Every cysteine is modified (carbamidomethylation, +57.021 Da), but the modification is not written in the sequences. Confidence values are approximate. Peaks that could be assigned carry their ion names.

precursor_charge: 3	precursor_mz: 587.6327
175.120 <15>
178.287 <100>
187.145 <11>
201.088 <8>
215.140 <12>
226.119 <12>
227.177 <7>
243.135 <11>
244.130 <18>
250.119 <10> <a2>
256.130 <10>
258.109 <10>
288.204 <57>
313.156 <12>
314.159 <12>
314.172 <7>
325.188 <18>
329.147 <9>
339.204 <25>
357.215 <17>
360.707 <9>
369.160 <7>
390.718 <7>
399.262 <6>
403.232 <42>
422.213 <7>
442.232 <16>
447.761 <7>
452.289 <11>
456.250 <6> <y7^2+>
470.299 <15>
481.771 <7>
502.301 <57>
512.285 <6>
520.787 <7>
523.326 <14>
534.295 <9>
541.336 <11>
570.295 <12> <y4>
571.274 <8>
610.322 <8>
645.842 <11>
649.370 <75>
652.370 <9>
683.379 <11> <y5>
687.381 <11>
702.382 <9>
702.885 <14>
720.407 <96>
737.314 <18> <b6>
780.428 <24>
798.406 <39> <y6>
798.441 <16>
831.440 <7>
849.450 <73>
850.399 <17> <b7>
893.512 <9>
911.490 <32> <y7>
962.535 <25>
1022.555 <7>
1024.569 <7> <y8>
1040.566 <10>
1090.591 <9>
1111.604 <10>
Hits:
1) NYTTEQILDLFFEK (confidence 90%)
Molecular formula: C82H121N17O26
Calculated mass: 1759.8669 Da
Explained intensity: 13%
Cleavages seen: 5 of 13
Species: Escherichia coli
Stretches of unproven order: N1-Q6, F11-K14

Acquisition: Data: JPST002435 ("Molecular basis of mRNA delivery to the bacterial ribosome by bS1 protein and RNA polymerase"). Source species: Escherichia coli. The sample: fraction: peptide SEC fraction 11. The proteins were cleaved with trypsin. MS/MS on Orbitrap Fusion Lumos, fragmentation by HCD.